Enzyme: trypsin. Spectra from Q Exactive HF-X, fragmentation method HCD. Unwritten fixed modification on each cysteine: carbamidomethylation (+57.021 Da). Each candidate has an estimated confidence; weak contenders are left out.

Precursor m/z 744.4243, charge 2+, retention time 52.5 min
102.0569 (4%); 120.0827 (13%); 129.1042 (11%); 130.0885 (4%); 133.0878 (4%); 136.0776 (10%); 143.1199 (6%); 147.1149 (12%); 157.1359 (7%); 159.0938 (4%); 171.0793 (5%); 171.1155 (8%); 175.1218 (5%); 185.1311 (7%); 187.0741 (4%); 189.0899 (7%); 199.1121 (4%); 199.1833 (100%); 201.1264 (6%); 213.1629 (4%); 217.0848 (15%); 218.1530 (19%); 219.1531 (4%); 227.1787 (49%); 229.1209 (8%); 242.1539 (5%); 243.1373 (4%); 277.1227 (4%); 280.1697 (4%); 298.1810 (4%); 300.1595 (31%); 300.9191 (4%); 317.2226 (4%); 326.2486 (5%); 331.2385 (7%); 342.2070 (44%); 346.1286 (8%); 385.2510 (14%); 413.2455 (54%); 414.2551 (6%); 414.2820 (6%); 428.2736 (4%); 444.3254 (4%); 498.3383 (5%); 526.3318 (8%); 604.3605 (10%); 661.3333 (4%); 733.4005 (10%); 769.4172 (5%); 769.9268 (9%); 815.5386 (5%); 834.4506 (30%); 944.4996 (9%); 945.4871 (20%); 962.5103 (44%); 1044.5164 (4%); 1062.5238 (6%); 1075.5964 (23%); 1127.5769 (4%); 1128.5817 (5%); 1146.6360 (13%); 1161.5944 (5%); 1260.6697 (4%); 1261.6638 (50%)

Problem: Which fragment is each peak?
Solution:
| m/z | ion |
|---|---|
| 147.1149 | y1 +K |
| 218.1530 | y2 +A |
| 331.2385 | y3 +L |
| 444.3254 | y4 +L |
| 604.3605 | y5 +C |
| 733.4005 | y6 +E |
| 834.4506 | y7 +T |
| 962.5103 | y8 +Q |
| 1075.5964 | y9 +I |
| 1146.6360 | y10 +A |
| 1261.6638 | y11 +D |
| 227.1787 | b2 +II |
| 342.2070 | b3 +D |
| 413.2455 | b4 +A |
| 526.3318 | b5 +I |
| 1044.5164 | b9 |
| 129.1042 | y1-H2O |
| 130.0885 | y1-NH3 |
| 201.1264 | y2-NH3 |
| 944.4996 | y8-H2O |
| 945.4871 | y8-NH3 |
| 199.1833 | a2 |
| 385.2510 | a4 |
| 498.3383 | a5 |
| 157.1359 | int. AI-CO |
| 185.1311 | int. AI |
| 187.0741 | int. DA |
| 229.1209 | int. ID |
| 242.1539 | int. IQ |
| 300.1595 | int. IDA |
| 102.0569 | imm. E |

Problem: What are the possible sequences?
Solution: IIDAIQTECLLAK 99%

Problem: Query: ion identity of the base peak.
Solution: m/z 199.1833 is due to a2, that is, the first 2 residues (II), charge 1+, minus CO.